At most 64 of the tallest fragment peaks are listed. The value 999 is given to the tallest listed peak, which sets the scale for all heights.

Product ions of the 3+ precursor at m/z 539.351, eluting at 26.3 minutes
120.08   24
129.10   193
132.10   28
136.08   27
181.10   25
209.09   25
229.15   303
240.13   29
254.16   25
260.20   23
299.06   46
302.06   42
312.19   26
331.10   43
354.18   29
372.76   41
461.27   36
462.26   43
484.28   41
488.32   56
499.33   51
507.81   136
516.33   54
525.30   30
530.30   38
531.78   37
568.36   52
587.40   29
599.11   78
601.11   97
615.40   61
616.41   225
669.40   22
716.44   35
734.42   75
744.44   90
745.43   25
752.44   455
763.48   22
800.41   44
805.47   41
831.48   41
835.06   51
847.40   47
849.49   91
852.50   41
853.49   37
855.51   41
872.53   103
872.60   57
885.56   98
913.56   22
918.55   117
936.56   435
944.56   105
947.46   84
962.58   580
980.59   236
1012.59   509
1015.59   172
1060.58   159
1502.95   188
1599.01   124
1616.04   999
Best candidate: RVLFVEKKKIRSL (fairly confident)
Modified residues: none; Chemical formula: C75H134N22O17; Matched intensity: 26%; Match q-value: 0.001; Order taken from the database: R1-F4, I10-S12
Peak assignments:
* 120.08 = b2-NH3 2+
* 132.10 = y1
* 372.76 = y6 2+
* 488.32 = y4
* 516.33 = b4
* 587.40 = a5
* 615.40 = b5
* 616.41 = y5
* 716.44 = a6
* 744.44 = b6
* 855.51 = b7-NH3
* 872.53 = b7
* 872.60 = y7
* 1616.04 = p

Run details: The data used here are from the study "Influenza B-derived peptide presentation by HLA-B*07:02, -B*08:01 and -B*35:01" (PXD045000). Organism: Homo sapiens. Conditions of this sample: strain: C1R.B*07:02; material: B-lymphoblastoid cells; genotype: transfected with HLA-B*07:02; treatment: uninfected; extract: HLA class I peptides immunopurified with W6/32 antibody; fraction: pool 7. Peptides analyzed as is, no protease digest. Instrument of acquisition: Q Exactive.